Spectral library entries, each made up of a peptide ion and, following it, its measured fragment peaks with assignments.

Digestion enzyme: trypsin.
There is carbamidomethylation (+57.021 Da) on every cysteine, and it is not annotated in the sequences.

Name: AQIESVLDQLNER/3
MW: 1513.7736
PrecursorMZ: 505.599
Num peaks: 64
120.081 23
129.066 14
129.102 10
133.061 20
147.113 5
159.113 19 int. SV-CO
166.050 19
175.119 52 y1
183.076 36 b2-NH3
183.112 17
185.165 19 int. VL-CO
187.107 10 int. SV
197.128 15
199.071 11
200.103 100 b2
201.123 5 int. LD-CO
213.160 13 int. VL
215.139 15 int. IE-CO
223.108 13
225.123 6 int. IE-H2O
226.082 10
228.135 25 int. LN
229.118 22 int. LD
240.134 11
242.149 9 int. QI
243.133 24 int. IE
244.093 26 int. DQ
245.128 11
258.144 5
269.125 10
287.134 10 y2-NH3
298.139 11
304.161 18 y2
312.156 28 int. IES-H2O
313.186 20 b3
330.166 13 int. IES
351.166 6
368.193 19
401.176 18 y3-NH3
411.224 10
418.204 91 y3
442.230 12 b4
464.252 10
481.276 16
511.248 6 b5-H2O
520.275 26
521.282 27
529.258 10 b5
531.289 83 y4
610.315 12 b6-H2O
628.328 10 b6
641.338 12 y5-H2O
642.320 46 y5-NH3
659.346 55 y5
667.345 6
668.350 30
739.335 5
756.359 5 y6-H2O
757.343 13 y6-NH3
774.372 80 y6
781.430 13
887.462 27 y7
888.453 9
1073.550 11 y9
ID confidence: confident, 99%

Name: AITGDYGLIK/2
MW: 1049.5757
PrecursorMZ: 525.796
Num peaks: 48
74.060 8 immonium T
75.055 10
83.060 2
84.044 6
84.081 10 immonium K-NH3
86.096 100 immonium L/I
101.071 1
102.055 5
110.071 35
120.081 6
129.102 7 y1-H2O
130.086 4 y1-NH3
136.076 4 immonium Y
143.118 65 int. GL-CO
147.113 9 y1
156.077 2
157.134 45 a2
159.076 2 int. TG
171.113 11 int. GL
185.128 12 b2
187.072 4
187.144 2 int. IT-CO
199.181 2
215.139 2 int. IT
225.098 3
237.134 2
260.197 3 y2
266.161 2
267.117 3
274.104 2 int. TGD
284.171 3
300.154 3
301.128 2
334.175 2 int. YGL
371.202 2
430.303 2 y4
485.289 1
494.189 2
589.262 3
593.368 5 y5
607.274 3
700.357 1
701.356 2
718.326 2
765.410 4 y7
864.429 2
865.429 2
866.458 10 y8
ID confidence: confident, 99%

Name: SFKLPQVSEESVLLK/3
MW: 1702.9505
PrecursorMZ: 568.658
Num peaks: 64
120.081 50 immonium F
129.093 4
129.102 90 y1-H2O
130.065 9
130.086 13 y1-NH3
136.076 51
147.113 30 y1
159.091 25
162.091 5
169.097 11 int. VS-H2O
175.119 15
187.108 9 int. VS
189.087 19 int. SE-CO
197.165 4
201.123 5
207.113 100 a2
217.082 25 int. SE
226.119 28 int. PQ
235.108 15 b2
242.186 9 y2-H2O
260.197 24 y2
271.176 4
282.179 4 int. SVL-H2O
288.203 4
294.180 11
298.140 10 int. VSE-H2O
300.191 6 int. SVL
316.150 4 int. VSE
325.187 15 int. PQV
328.114 4 int. SEE-H2O
346.124 17 int. SEE
356.263 4
363.201 10 b3
373.280 31 y3
415.147 5
427.183 10
458.271 12
458.310 25
467.296 16 int. KLPQ
472.349 11 y4
476.287 67 b4
514.214 14
559.383 23 y5
570.339 4
573.339 14 b5
583.274 12
586.369 21
590.369 5
627.300 9
645.308 4
646.329 6
670.414 5 y6-H2O
674.326 4
683.388 5 b6-H2O
684.382 5
687.385 5
688.421 40 y6
701.399 45 b6
749.434 4
799.462 5 y7-H2O
817.468 29 y7
886.483 5 y8-H2O
904.498 67 y8
1003.567 20 y9
ID confidence: confident, 99%

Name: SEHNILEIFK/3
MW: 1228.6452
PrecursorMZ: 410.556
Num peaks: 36
86.096 100 immonium L/I
87.055 3 immonium N
101.107 1 immonium K
102.055 4 immonium E
110.071 12 immonium H
120.081 23 immonium F
129.093 1
129.102 20 y1-H2O
130.086 13 y1-NH3
147.113 24 y1
189.086 2 a2
197.127 2
215.139 10 int. LE-CO
225.124 1 int. LE-H2O
233.164 4
243.134 10 int. LE
252.109 9 int. HN
267.109 1 int. EH
276.171 6 y2-H2O
294.181 24 y2
336.130 3 b3-H2O
337.199 1
354.140 10 b3
356.219 2 int. ILE
365.190 1 int. HNI
407.262 6 y3
440.189 4 a4
450.173 1 b4-H2O
451.158 2 b4-NH3
468.183 29 b4
518.298 9 y4-H2O
536.249 2
536.312 15 y4
553.271 8 a5
581.267 17 b5
649.388 4 y5
ID confidence: confident, 99%